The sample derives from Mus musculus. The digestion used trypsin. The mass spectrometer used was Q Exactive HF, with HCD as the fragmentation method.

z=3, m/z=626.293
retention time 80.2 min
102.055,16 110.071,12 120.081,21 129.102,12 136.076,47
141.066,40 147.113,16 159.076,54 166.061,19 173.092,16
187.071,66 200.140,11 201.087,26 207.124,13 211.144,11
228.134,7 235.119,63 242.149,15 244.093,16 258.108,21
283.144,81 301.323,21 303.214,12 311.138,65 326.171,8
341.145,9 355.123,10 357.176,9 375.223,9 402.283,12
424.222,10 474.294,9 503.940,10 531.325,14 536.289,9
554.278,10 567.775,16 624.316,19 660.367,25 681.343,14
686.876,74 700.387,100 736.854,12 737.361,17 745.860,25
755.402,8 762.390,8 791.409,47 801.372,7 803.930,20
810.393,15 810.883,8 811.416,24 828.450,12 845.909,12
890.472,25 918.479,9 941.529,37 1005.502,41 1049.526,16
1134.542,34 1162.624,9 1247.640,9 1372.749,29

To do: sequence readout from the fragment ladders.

At charge 3+, a precursor m/z of 626.293 gives a neutral mass of 1875.857 Da.

Take water plus a proton (19.018) as the start and read the y series from the C-terminus:
y1 147.113: +128.095 = K
y2 303.214: +156.101 = R
y3 402.283: +99.069 = V
y4 531.325: +129.042 = E
y5 660.367: +129.042 = E
y6 791.409: +131.042 = M
y7 890.472: +99.063 = V
y8 1005.502: +115.030 = D
y9 1134.542: +129.040 = E
y10 1247.640: +113.098 = L/I
Final y -> MH+: 629.22 = an unread stretch

b series, read from the N-terminus, starting from a proton (1.007):
b(n) 187.071: +186.064 = a gap that fits W, or A + D, or E + G (order open)
b(n) 258.108: +71.037 = A

The complement of y 1247.640 lies 372.12 from b 258.108: an unread stretch

What the steps support is [186.064]A[372.12]LEDVMEEVRK; they leave the rest open. Each L may be isoleucine.

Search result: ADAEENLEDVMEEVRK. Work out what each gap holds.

186.064: AD, 186.064 by calculation
372.12: EEN, 372.128 by calculation
Peptide mass: 1875.852 Da (calculated).

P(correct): 99%
Ion assignments: b2 = 187.07, a2 = 159.08, y6 = 791.41, y8 = 1005.50, y9 = 1134.54, y5 = 660.37, y12^2 = 745.86, y7 = 890.47, b3 = 258.11, y10^2 = 624.32, y12-H2O^2 iso1 = 737.36, y9^2 = 567.78, Imm-E = 102.06, y1 = 147.11, y4 = 531.33, y11^2 = 681.34, y3 = 402.28, y12-H2O^2 = 736.85, y14^2 = 845.91, y2 = 303.21, y1-H2O = 129.10, y10 = 1247.64, int. ENL = 357.18, y13-H2O^2 = 801.37
Probably mixed in: YFLQPEVLDK, 2+, precursor 626.33. Ions: b2 = 311.14, y3 = 375.22, b3 = 424.22, y4 = 474.29, y6 = 700.39, y7 = 828.45, y8 = 941.53